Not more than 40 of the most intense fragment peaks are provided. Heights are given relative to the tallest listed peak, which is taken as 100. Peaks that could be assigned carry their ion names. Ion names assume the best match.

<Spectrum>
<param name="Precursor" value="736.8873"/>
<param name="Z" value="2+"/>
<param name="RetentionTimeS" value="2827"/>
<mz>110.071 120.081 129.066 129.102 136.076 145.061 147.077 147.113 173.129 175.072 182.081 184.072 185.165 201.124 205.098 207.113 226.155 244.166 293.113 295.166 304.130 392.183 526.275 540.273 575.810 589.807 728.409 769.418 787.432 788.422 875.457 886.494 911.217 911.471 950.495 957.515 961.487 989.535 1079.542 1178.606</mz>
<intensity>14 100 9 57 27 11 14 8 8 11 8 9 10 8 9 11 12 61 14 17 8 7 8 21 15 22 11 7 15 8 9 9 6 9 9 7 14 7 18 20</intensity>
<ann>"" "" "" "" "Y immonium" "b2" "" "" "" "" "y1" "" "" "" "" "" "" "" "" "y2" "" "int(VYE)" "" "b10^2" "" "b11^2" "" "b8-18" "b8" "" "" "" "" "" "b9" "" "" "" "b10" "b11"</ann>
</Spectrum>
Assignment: SGDKKATVYEVIY
Chance of being right: 0.99
Modifications: none
Formula: C67H105N15O22
Precursor error: +2.8 ppm
Bonds covered: 6 of 12
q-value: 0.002
Observed mass: 1471.760 Da
Residues the ladder does not order: S1-G2, D3-V8

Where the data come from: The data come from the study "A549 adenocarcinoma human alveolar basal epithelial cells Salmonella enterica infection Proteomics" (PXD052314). Species listed for the study: Escherichia coli and Homo sapiens. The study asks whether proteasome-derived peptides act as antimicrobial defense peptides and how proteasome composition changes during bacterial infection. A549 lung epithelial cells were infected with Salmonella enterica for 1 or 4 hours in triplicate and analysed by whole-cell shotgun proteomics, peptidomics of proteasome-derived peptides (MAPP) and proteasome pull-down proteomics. Sample conditions: strain: A549; material: cells. Undigested sample; no protease applied. Fragmentation by HCD; spectra measured on Orbitrap Exploris 480.